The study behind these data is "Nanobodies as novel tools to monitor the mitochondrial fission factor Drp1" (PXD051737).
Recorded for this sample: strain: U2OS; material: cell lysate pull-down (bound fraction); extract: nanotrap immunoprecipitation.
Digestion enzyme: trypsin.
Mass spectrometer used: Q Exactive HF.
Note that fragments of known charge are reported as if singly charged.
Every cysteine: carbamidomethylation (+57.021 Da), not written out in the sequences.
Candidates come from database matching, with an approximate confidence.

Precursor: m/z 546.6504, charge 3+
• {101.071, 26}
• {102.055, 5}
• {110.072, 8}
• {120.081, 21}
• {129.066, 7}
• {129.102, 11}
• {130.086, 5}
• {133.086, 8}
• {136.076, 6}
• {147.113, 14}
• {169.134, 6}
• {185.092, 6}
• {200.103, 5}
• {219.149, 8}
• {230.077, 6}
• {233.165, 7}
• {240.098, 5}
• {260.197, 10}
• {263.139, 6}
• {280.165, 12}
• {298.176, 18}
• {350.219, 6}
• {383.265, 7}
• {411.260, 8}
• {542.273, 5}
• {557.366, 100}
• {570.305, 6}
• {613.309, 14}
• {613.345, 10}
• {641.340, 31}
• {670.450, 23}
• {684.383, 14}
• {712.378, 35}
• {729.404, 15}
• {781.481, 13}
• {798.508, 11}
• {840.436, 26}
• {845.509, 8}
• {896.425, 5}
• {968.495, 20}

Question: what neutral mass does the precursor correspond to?
First m/z − 1.00728, then × 3: 1636.929 Da.

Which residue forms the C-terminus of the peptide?
K, lysine.

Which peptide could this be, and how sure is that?
VLHGYAAQQLPSLLK (99%)

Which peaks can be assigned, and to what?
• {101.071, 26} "Imm-Q"
• {102.055, 5} "?"
• {110.072, 8} "Imm-H"
• {120.081, 21} "?"
• {129.066, 7} "?"
• {129.102, 11} "y1-H2O"
• {130.086, 5} "y1-NH3"
• {133.086, 8} "?"
• {136.076, 6} "Imm-Y"
• {147.113, 14} "y1"
• {169.134, 6} "?"
• {185.092, 6} "internal-PS"
• {200.103, 5} "internal-AQ"
• {219.149, 8} "?"
• {230.077, 6} "?"
• {233.165, 7} "?"
• {240.098, 5} "?"
• {260.197, 10} "y2"
• {263.139, 6} "?"
• {280.165, 12} "internal-LPS-H2O"
• {298.176, 18} "internal-LPS"
• {350.219, 6} "b3"
• {383.265, 7} "?"
• {411.260, 8} "internal-LPSL"
• {542.273, 5} "?"
• {557.366, 100} "y5"
• {570.305, 6} "b5"
• {613.309, 14} "?"
• {613.345, 10} "a6"
• {641.340, 31} "b6"
• {670.450, 23} "y6"
• {684.383, 14} "a7"
• {712.378, 35} "b7"
• {729.404, 15} "?"
• {781.481, 13} "y7-NH3"
• {798.508, 11} "y7"
• {840.436, 26} "b8"
• {845.509, 8} "?"
• {896.425, 5} "?"
• {968.495, 20} "b9"

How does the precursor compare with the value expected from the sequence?
Against the calculated m/z of 546.6506, the error is -0.4 ppm.

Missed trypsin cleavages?
No missed sites.